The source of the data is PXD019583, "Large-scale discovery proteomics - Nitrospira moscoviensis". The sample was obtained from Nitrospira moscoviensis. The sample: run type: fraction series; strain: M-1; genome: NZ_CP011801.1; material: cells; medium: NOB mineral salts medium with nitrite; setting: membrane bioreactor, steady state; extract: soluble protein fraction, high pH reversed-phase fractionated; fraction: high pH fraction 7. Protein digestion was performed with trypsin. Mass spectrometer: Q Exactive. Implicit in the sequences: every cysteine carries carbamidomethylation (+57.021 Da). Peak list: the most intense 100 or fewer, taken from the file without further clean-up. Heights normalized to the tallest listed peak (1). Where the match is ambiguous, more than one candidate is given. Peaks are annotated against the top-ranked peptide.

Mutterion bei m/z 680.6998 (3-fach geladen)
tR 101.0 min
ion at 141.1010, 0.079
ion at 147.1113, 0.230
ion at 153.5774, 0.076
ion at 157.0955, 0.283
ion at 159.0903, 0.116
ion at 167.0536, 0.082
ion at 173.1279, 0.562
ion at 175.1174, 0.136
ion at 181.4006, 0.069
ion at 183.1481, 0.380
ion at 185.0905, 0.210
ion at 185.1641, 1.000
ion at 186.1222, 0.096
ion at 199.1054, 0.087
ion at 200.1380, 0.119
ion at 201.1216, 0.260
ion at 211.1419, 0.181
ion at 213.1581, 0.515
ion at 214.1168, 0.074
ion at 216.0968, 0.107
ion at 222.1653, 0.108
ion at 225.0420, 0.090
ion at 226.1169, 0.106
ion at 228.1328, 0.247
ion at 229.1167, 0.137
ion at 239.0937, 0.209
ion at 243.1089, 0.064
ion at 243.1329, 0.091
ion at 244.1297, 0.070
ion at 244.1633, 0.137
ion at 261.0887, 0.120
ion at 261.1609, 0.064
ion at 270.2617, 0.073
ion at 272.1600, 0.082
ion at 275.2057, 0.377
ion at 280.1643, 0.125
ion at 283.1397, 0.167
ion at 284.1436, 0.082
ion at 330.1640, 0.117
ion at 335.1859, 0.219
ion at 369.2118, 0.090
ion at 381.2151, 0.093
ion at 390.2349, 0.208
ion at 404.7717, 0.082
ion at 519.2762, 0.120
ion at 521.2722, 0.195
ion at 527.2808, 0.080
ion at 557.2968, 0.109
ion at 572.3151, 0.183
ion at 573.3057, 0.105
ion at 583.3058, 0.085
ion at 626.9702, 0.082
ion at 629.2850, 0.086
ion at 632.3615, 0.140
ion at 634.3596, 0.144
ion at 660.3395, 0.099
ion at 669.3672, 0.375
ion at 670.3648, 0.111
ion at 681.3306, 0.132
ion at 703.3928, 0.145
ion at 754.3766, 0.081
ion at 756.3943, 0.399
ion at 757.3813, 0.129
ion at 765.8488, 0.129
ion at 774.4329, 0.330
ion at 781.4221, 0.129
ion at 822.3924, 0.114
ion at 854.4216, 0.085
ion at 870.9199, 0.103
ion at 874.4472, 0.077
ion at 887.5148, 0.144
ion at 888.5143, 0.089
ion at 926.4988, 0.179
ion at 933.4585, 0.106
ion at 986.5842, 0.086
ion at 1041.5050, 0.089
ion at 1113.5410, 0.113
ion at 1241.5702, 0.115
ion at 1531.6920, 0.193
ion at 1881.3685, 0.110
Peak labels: 147.11 = y1 +K, 390.23 = y4 +AAT, 519.28 = y5 +E, 632.36 = y6 +I, 703.39 = y7 +A, 774.43 = y8 +A, 887.51 = y9 +L, 986.58 = y10 +V, 201.12 = b2 +TV, 330.16 = b3 +E, 557.30 = b5 +LN, 669.37 = y14-H2O^2, 754.38 = b7-H2O, 173.13 = a2, 226.12 = internal AAT-H2O, 244.13 = internal AAT, 283.14 = internal PAN, 888.51 = y9 isotope
Top hit: TVELNQSPANVLAAIEAATK
Estimated probability: 99%
Modified residues: none
Chemical formula: C88H150N24O31
Monoisotopic mass: 2039.0899 Da
Precursor error: -6.0 ppm
Bond coverage: 11 of 19
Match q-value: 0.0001
Source protein: Uncharacterized protein (NITMOv2_1725, A0A0K2GB22)
Species: Nitrospira moscoviensis
Order taken from the database: T1-V2, L4-N5, Q6-N10, A17-T19
Likely interfering peptide: LPASAFVMDALGISPPGSGVR/3 at m/z 681.36, with 175.12 = y1, 211.14 = b2, 369.21 = b4, 572.32 = y6, 756.39 = y8, 926.50 = y10